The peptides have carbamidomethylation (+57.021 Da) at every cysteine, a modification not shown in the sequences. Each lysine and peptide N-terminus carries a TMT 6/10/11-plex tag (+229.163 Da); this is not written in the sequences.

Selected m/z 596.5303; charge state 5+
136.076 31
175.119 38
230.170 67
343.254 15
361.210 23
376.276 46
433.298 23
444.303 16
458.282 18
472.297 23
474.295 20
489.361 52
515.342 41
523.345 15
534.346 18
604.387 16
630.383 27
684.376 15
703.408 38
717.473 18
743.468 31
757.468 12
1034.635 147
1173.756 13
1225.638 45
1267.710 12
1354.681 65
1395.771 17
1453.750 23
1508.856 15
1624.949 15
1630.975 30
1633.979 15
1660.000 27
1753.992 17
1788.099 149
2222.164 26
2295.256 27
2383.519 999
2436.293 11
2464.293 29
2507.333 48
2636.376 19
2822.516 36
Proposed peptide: IEPDRAQADEVLQLREELEALRR - 90%
Elemental formula: C124[13C]4H217N38[15N]O42
Intensity explained: 25%
Backbone bonds with an ion: 10 of 22
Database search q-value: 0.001
Organism: Homo sapiens
Order taken from the database: P3-D4, R5-D9, L12-E17, L18-E19, L21-R22
Assignments: 175.12 (y1), 444.30 (y3), 515.34 (y4), 757.47 (y6), 1624.95 (y13), 1753.99 (y14), 2295.26 (y19), 2507.33 (y21), 2636.38 (y22), 343.25 (b1), 472.30 (b2), 684.38 (b4), 1225.64 (b9), 1354.68 (b10), 1453.75 (b11), 2222.16 (b17), 2464.29 (b19), 1267.71 (y10-17), 1395.77 (y11-17), 1508.86 (y12-17), 2436.29 (a19), 230.17 (cleaved tag)

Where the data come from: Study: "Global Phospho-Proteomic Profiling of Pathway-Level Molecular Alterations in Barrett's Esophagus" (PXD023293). The biological source of the sample is Homo sapiens. Sample details: material: esophageal biopsy; multiplexed: Barrett's esophagus, paired adjacent normal and non-Barrett's control biopsies. The digestion used trypsin. Measured on Q Exactive HF-X. Charge deconvolution was applied to those fragments whose charge was readable.